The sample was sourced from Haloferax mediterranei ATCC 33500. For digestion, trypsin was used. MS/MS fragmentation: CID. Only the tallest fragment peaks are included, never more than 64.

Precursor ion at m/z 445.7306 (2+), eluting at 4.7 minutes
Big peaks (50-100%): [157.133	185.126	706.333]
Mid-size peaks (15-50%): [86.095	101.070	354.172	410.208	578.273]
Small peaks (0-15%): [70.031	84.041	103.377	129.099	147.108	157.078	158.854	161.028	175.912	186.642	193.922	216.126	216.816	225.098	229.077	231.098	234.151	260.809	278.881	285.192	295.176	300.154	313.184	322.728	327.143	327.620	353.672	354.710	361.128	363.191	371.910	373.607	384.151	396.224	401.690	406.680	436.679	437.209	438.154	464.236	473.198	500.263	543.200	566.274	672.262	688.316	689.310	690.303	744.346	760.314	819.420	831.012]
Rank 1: ALQNTESK 99%
Chemical formula: C36H63N11O15; Calculated mass: 889.4505 Da; Mass error: -4.3 ppm; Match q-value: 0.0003; Taxon: Haloferax mediterranei
Ion assignments: 363.191 y3; 464.236 y4; 578.273 y5; 706.333 y6; 353.672 y6(2+); 819.420 y7; 410.208 y7(2+); 185.126 b2; 313.184 b3; 744.346 b7; 688.316 y6-H2O; 689.310 y6-NH3; 401.690 y7-NH3(2+); 295.176 b3-H2O; 157.133 a2; 285.192 a3; 437.209 p-NH3(2+); 231.098 TE internal; 473.198 QNTE internal; 86.095 immonium L/I; 101.070 immonium Q